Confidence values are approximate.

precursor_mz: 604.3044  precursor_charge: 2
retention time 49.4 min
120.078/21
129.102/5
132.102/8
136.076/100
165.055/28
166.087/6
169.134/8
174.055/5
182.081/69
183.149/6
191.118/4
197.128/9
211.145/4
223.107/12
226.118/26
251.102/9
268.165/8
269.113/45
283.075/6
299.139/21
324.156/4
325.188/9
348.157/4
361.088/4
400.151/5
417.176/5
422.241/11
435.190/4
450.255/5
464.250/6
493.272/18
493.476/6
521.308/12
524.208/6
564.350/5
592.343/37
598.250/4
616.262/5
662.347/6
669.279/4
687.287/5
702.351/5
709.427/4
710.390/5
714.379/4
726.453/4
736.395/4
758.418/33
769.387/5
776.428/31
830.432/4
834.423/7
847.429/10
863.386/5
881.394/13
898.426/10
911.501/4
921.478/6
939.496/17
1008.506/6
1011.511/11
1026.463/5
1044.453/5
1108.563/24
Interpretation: VPQPVAPSYSY - confident, 98%
PTMs: none; Molecular formula: C57H82N12O17; Calculated monoisotopic mass: 1206.5921 Da; Precursor mass error: +1.8 ppm; Matched intensity: 59%; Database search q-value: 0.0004; Protein: Dyslexia-associated protein KIAA0319-like protein (KIAA0319L, Q8IZA0); Measured neutral mass: 1206.594 Da; Residues whose order the peaks leave open: V1-P2, P7-S8
Annotation: imm(Y) (136.076); a2 (169.134); y1 (182.081); b2 (197.128); internal PQ (226.118); y2-H2O (251.102); internal PVA (268.165); y2 (269.113); b3 (325.188); internal PSY (348.157); b4 (422.241); internal PSYS (435.190); b5 (521.308); a6 (564.350); b6 (592.343); y5-H2O (598.250); y5 (616.262); y6-H2O (669.279); b8-H2O (758.418); b8 (776.428); a9 (911.501); b9-H2O (921.478); b9 (939.496); b10-H2O (1008.506)

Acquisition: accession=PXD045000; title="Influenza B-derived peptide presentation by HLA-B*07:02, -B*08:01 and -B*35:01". Biological source: Homo sapiens. Enzyme: none (no digestion step). The peptides were measured on Q Exactive.